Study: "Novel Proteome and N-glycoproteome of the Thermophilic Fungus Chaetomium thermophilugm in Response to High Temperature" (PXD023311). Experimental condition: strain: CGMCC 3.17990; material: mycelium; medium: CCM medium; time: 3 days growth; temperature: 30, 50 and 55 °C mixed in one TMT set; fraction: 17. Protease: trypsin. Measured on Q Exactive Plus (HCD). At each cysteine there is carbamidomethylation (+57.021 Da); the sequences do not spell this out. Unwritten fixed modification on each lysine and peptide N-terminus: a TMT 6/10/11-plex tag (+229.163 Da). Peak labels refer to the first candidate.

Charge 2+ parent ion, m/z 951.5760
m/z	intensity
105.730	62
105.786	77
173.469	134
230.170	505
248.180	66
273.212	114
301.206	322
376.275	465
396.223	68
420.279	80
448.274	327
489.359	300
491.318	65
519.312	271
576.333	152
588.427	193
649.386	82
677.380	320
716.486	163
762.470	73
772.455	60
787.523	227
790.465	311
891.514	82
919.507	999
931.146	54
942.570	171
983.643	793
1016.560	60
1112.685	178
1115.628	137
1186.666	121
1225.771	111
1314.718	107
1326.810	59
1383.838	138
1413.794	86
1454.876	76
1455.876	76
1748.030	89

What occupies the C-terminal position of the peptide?
Residue: lysine (K).

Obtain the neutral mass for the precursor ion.
With 1.00728 as the proton mass, (m/z − 1.00728) × 2 = 1901.137 Da.

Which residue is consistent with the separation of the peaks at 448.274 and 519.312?
A gap of 71.038 fits alanine (A), residue mass 71.037.

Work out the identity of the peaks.
376.28: y(1) +K | 489.36: y(2) +L | 588.43: y(3) +V | 716.49: y(4) +Q | 787.52: y(5) +A | 983.64: y(7) +PV | 1112.69: y(8) +E | 1225.77: y(9) +L | 1326.81: y(10) +T | 1383.84: y(11) +G | 1454.88: y(12) +A | 301.21: b(1) +A | 448.27: b(2) +F | 519.31: b(3) +A | 576.33: b(4) +G | 677.38: b(5) +T | 790.47: b(6) +L | 919.51: b(7) +E | 1016.56: b(8) +P | 1115.63: b(9) +V | 1186.67: b(10) +A | 1314.72: b(11) +Q | 1413.79: b(12) +V | 772.46: b(6)-H2O | 273.21: a(1) | 420.28: a(2) | 491.32: a(3) | 649.39: a(5) | 762.47: a(6) | 891.51: a(7) | 942.57: precursor-H2O++ | 396.22: PVAQ internal | 230.17: cleaved tag | 1455.88: y(12) isotope

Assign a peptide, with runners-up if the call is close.
AFAGTLEPVAQVLK
Assignment confidence: secure, 99%

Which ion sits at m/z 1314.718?
m/z 1314.718 corresponds to b(11), i.e. the first 11 residues (AFAGTLEPVAQ), charge 1+.

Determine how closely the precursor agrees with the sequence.
Calculated m/z 951.5769 implies an error of -0.9 ppm.

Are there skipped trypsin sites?
No site was missed.